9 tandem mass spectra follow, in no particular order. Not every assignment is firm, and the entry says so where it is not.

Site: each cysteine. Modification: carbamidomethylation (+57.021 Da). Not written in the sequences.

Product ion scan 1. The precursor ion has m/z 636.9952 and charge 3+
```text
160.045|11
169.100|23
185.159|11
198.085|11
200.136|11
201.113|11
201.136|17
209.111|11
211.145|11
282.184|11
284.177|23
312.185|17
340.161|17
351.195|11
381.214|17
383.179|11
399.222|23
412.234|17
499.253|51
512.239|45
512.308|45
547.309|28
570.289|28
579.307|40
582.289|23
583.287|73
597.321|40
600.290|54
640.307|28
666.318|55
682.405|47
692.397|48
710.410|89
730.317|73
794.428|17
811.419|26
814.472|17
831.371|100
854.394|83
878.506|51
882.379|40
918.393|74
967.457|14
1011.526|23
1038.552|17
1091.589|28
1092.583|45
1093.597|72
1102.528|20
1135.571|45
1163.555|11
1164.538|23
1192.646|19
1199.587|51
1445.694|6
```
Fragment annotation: no assignments
Likeliest peptide: no peptide assigned

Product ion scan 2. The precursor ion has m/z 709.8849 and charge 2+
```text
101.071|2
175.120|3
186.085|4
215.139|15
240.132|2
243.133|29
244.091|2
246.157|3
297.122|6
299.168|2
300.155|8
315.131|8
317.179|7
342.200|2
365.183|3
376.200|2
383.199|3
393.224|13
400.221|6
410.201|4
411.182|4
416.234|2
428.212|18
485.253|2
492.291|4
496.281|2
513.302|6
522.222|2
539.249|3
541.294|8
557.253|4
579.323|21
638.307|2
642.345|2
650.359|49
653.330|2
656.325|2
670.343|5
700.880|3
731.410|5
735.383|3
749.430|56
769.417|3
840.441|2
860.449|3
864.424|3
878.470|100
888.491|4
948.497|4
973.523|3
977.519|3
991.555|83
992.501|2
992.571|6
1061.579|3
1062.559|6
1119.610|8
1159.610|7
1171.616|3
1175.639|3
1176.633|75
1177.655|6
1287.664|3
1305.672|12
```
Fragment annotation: 878.47 y7+, 991.56 y8+ +L, 496.28 y8++, 1119.61 y9+ +Q, 1176.63 y10+ +G, 243.13 b2+ +EI, 300.16 b3+ +G, 428.21 b4+ +Q, 541.29 b5+ +L, 1159.61 y10-NH3+, 410.20 b4-H2O+, 411.18 b4-NH3+, 215.14 a2+, 513.30 a5+, 700.88 parent-H2O++, 186.09 internal-GQ, 101.07 Imm-Q
Likeliest peptide: EIGQLFDELRAK 35%; EIQGLFDELRAK 15%; IEQGLFDELRAK 5%
The order of two neighbouring residues is in doubt.

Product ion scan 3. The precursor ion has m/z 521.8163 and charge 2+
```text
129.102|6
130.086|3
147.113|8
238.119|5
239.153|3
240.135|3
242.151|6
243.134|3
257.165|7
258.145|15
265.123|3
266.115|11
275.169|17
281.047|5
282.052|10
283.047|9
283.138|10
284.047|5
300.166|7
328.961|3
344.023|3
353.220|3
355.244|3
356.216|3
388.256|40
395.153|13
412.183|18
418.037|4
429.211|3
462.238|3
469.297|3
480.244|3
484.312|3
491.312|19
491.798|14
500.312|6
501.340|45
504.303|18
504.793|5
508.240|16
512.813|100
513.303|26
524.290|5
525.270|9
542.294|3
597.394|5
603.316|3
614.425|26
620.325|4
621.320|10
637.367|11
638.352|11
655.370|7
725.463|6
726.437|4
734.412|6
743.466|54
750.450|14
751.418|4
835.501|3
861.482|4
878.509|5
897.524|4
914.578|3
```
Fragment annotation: 147.11 y1+ +K, 275.17 y2+ +Q, 388.26 y3+ +L, 501.34 y4+ +L, 614.43 y5+ +L, 429.21 b4+, 542.29 b5+ +L, 129.10 y1-H2O+, 130.09 y1-NH3+, 258.15 y2-NH3+, 484.31 y4-NH3+, 597.39 y5-NH3+, 725.46 y6-NH3+, 283.14 b3-H2O+, 412.18 b4-NH3+, 525.27 b5-NH3+, 637.37 b6-H2O+, 638.35 b6-NH3+, 750.45 b7-H2O+, 878.51 b8-H2O+, 512.81 parent-H2O++, 513.30 parent-NH3++, 242.15 internal-QL
Likeliest peptide: DGKQLLLQK 60%

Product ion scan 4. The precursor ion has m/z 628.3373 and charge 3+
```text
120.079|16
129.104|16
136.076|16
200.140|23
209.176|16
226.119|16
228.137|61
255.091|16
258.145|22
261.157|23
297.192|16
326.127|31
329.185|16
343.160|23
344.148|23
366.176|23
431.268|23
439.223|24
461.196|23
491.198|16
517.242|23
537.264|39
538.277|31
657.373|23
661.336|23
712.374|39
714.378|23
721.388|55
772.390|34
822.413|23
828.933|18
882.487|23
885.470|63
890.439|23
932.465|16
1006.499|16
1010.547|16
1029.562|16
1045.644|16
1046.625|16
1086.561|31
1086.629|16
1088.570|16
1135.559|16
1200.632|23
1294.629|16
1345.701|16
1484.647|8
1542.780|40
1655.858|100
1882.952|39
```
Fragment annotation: 261.16 y2+ +NK, 537.26 y4+ +EF, 721.39 y6+ +AI, 1086.56 y9+ +HDI, 714.38 y12++ +VEL, 1542.78 y13+ +D, 1655.86 y14+ +L, 885.47 y15++ +N, 228.14 b2+ +IN, 129.10 y1-H2O+, 932.47 y8-NH3+, 439.22 b4-NH3+, 538.28 b5-NH3+, 200.14 a2+, 343.16 internal-NLD, 344.15 internal-DVE, 366.18 internal-LHD, 120.08 Imm-F
Likeliest peptide: INLDVELHDIAIEFNK 95%
Modifications: none; Molecular formula: C85H135N21O27

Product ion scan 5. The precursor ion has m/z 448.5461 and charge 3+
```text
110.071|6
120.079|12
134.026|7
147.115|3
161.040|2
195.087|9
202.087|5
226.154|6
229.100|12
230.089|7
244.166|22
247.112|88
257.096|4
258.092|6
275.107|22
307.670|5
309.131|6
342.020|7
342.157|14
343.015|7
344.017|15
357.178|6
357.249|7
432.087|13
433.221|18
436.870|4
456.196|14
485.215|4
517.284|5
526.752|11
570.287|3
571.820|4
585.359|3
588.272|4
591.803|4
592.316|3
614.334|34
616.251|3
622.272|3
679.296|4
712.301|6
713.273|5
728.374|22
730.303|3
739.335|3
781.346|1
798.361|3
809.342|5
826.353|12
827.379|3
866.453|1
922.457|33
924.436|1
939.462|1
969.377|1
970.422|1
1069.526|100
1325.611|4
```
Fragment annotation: no assignments
Likeliest peptide: no reliable match

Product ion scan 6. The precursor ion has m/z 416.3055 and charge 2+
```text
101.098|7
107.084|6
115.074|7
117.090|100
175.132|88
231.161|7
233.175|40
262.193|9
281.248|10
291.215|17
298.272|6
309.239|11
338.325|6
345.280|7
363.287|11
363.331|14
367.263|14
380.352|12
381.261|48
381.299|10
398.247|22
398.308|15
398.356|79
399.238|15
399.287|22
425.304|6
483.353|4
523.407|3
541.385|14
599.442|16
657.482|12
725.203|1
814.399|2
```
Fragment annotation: no assignments
Likeliest peptide: unknown

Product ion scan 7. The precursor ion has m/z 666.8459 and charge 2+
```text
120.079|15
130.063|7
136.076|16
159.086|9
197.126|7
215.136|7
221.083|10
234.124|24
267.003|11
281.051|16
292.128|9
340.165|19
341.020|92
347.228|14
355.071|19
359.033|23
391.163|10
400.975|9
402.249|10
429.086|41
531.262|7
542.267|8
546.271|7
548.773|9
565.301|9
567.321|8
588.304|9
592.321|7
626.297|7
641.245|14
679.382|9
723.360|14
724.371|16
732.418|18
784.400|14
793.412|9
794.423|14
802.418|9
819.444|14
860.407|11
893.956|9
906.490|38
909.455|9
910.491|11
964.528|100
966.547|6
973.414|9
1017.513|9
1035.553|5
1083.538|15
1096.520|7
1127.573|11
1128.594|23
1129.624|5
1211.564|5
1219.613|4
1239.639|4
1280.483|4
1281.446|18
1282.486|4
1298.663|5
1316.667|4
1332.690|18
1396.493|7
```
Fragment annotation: no assignments
Likeliest peptide: unknown

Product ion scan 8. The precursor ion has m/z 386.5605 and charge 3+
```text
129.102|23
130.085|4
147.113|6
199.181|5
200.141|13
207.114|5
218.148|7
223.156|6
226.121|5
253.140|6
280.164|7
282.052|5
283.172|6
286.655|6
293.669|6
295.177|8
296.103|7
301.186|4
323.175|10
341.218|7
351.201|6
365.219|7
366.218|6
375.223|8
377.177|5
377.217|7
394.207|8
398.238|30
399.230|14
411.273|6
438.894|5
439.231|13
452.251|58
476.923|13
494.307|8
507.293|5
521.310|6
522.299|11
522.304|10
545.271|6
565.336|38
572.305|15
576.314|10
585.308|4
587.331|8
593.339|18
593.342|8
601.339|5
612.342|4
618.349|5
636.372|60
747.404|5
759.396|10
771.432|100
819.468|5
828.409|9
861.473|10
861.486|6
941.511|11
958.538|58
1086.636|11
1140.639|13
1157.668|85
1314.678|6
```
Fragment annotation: no assignments
Likeliest peptide: no reliable match

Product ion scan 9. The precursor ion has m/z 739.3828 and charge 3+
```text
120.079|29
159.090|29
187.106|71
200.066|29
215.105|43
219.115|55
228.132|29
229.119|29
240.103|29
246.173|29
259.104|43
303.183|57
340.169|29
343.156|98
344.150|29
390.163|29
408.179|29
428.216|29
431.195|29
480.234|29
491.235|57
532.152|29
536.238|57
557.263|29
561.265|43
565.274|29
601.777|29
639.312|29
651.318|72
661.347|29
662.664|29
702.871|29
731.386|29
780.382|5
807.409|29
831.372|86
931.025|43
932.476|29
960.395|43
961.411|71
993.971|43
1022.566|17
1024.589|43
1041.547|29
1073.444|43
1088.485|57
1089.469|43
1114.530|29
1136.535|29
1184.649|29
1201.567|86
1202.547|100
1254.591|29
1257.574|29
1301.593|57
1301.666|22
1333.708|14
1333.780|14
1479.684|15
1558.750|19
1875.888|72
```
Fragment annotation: no assignments
Likeliest peptide: not identified

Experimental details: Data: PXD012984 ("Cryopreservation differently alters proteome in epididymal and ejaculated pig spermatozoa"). The analysed material came from Sus scrofa domesticus. Conditions of this sample: material: spermatozoa. The protease here was trypsin. For these measurements the instrument was TripleTOF 5600.